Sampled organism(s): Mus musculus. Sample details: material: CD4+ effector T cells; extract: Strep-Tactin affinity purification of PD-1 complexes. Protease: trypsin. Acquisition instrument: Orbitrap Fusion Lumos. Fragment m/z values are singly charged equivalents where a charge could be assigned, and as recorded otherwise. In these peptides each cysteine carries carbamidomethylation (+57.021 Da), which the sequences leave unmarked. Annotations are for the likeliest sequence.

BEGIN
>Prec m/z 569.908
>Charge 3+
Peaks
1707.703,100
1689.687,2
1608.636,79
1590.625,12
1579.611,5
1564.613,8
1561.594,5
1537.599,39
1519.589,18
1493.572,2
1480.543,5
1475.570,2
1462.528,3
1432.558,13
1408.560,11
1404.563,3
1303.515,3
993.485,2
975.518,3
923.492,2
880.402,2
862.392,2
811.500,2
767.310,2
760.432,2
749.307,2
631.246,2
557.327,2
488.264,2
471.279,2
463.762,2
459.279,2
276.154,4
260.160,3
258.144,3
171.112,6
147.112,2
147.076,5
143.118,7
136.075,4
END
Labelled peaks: 147.11 y(1) +K, 276.15 y(2) +E, 631.25 y(10)²⁺, 1408.56 y(11) +F, 1537.60 y(12) +E, 1608.64 y(13) +A, 171.11 b(2) +VA, 1303.52 b(11), 1432.56 b(12) +E, 1561.59 b(13) +E, 258.14 y(2)-H2O, 1519.59 y(12)-H2O, 1590.63 y(13)-H2O, 143.12 a(2), 1404.56 a(12), 1707.70 parent
Sequences that fit:
  VAEFTTNLMEEEEK with a calcium ion in place of two protons (+37.947 Da); the site is not settled: 90%
Protein's organism: Mus musculus; Observed mass: 1706.702 Da